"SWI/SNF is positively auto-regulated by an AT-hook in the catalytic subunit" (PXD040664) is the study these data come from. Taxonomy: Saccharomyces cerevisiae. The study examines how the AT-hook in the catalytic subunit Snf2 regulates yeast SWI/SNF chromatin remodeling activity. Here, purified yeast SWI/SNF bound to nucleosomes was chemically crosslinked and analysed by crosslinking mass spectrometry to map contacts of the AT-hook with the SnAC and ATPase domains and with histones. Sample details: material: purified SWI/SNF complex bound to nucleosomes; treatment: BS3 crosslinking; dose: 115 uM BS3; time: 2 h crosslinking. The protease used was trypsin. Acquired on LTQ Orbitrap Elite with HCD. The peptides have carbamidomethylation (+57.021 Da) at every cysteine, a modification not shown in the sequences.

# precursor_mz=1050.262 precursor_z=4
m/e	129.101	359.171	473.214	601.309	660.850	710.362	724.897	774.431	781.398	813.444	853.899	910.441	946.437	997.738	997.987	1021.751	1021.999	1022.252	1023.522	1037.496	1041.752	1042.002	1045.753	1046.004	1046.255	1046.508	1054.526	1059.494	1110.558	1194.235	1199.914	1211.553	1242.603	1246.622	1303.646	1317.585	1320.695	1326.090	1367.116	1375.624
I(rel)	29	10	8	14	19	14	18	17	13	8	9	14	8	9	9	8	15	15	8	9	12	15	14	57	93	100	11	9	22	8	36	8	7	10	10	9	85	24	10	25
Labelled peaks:
  710.362 y5
  781.398 y6
  910.441 y7
  1023.522 y8
  1110.558 y9
  1320.695 y11
  660.850 y11^2
  724.897 y12^2
  774.431 y13^2
  1246.622 y22^2
  1303.646 y23^2
  1199.914 y32^3
  1242.603 y33^3
  1021.751 y36^4
  359.171 b3
  473.214 b4
  601.309 b5
  1054.526 b9
  853.899 b15^2
  946.437 b17^2
  1211.553 b22^2
  1326.090 b24^2
  1375.624 b25^2
  1037.496 b9-NH3
  1317.585 b24-NH3^2
  1367.116 b25-NH3^2
  1045.753 p-H2O^4
  1046.004 p-NH3^4
  1021.999 y36^4 13C
  1022.252 y36^4 13C2
  1046.255 p-NH3^4 13C
  1046.508 p-NH3^4 13C2
Candidates, best first:
1) NPFNKPNIETGENHNGQSISNENDVKPISIEAPQFYR: 90%
Calculated monoisotopic mass: 4197.0152 Da
Intensity explained: 88%
Backbone bonds with an ion: 17 of 36
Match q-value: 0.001
Protein: SWI/SNF complex subunit SWI3 (SWI3, P32591)